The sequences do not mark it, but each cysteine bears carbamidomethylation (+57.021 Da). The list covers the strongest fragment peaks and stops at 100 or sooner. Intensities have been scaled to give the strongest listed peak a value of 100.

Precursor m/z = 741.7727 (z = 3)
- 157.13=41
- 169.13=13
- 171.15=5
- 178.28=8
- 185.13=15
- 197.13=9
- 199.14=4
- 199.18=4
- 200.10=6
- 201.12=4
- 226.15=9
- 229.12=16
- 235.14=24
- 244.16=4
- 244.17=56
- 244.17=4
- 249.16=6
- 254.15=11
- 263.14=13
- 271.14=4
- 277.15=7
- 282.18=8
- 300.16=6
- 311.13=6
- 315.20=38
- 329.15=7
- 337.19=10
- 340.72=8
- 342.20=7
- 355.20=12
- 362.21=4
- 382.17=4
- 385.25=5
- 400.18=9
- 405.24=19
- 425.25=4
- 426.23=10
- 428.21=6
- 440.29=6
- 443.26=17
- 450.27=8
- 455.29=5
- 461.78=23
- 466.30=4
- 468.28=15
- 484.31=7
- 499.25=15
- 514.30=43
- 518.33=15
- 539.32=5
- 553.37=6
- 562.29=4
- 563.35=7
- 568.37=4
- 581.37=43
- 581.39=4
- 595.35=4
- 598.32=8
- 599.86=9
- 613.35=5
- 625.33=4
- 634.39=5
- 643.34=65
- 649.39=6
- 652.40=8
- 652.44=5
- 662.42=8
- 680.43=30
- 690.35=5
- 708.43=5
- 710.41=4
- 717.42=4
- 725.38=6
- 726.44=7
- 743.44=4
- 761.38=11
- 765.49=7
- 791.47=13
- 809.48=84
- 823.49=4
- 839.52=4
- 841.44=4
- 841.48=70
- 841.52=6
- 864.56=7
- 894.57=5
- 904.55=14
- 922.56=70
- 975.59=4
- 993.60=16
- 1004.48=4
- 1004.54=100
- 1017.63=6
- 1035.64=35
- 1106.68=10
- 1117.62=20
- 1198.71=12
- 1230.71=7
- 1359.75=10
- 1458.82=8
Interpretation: ALPVGTLLVELIYVVEAQAPK
Confidence: 0.99
Could also be: -
Elemental formula: C105H175N23O29
Matched intensity: 61%
Protein's organism: Escherichia coli
Fragment ions:
a2	157.13
int PV-CO	169.13
int VV-CO	171.15
b2	185.13
int PV	197.13
int VV	199.14
int AQ	200.10
int VE-CO	201.12
y2-H2O	226.15
int VE	229.12
int YV-CO	235.14
y2	244.17
int IY-CO	249.16
int PVG	254.15
int YV	263.14
int AQA	271.14
int IY	277.15
b3	282.18
int VEA	300.16
int EAQ-H2O	311.13
y3	315.20
int EAQ	329.15
int LVE	342.20
int PVGT	355.20
int YVV	362.21
int GTLL	385.25
int EAQA	400.18
y4-H2O	425.25
y4-NH3	426.23
int VEAQ	428.21
y4	443.26
int LLVE	455.29
int PVGTL	468.28
y5	514.30
b6	539.32
int PVGTLL	581.37
y6-H2O	625.33
b7-H2O	634.39
y6	643.34
b7	652.40
y7-NH3	725.38
b8	765.49
y8	841.48
b9	864.56
b10-H2O	975.59
b10	993.60
y9	1004.54
b11	1106.68
y10	1117.62
y11	1230.71
y12	1359.75
y13	1458.82

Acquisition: Sample organism: Escherichia coli. Sample conditions: run type: fraction series; strain: K12; material: affinity pull-down eluate from cell lysate; genotype: SPA-tagged yacL; treatment: anti-FLAG pull-down, bait YacL; extract: sulfo-SDA crosslinked tryptic peptides, peptide size exclusion fraction; fraction: SEC fraction 07. The digesting enzyme was trypsin. Data acquired on Orbitrap Fusion Lumos.